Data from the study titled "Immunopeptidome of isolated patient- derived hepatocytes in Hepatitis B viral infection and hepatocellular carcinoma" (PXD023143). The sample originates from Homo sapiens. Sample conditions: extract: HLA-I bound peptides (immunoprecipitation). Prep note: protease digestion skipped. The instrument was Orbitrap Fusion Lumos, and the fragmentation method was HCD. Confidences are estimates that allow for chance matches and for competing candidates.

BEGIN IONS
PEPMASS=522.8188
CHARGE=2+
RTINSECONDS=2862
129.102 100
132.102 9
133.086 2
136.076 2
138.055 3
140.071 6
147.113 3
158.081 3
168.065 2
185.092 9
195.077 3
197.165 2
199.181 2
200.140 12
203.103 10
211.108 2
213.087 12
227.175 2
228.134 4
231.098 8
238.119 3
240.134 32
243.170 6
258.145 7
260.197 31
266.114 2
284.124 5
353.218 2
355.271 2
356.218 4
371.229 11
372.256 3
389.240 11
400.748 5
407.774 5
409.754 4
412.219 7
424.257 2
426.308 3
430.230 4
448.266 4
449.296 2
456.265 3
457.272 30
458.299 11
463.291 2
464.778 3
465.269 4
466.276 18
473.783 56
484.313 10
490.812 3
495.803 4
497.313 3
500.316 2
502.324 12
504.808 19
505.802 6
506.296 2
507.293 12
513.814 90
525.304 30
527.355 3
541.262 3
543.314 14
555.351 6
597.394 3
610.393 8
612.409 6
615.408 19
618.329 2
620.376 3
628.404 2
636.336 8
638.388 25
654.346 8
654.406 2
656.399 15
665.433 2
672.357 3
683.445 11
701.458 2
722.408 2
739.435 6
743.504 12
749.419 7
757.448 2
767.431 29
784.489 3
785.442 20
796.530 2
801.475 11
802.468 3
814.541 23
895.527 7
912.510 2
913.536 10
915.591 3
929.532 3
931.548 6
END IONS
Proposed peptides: {"ETAKLIEKL": "99%"}
Elemental formula: C47H85N11O15 | Monoisotopic mass: 1043.6227 Da | Precursor error: +0.4 ppm | Cleavages seen: 8 of 8 | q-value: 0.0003 | Species: Homo sapiens | Observed mass: 1043.623 Da | Residues whose order the peaks leave open: none
Fragment matches:
132.102: y1
199.181: LI-CO internal
200.140: AK internal
203.103: a2
213.087: b2-H2O
227.175: LI internal
231.098: b2
240.134: EK-H2O internal
243.170: y2-NH3
258.145: EK internal
260.197: y2
284.124: b3-H2O
355.271: KLI internal
356.218: LIE internal
371.229: y3-H2O
372.256: y6^2+
389.240: y3
407.774: y7^2+
412.219: b4-H2O
426.308: AKLI internal
430.230: b4
448.266: b8-H2O^2+
449.296: y8-H2O^2+
457.272: b8^2+
458.299: y8^2+
484.313: y4-H2O
502.324: y4
513.814: p-H2O^2+
525.304: b5-H2O
543.314: b5
597.394: y5-H2O
615.408: y5
628.404: a6
638.388: b6-H2O
656.399: b6
743.504: y6
757.448: a7
767.431: b7-H2O
785.442: b7
796.530: y7-H2O
814.541: y7
895.527: b8-H2O
913.536: b8
915.591: y8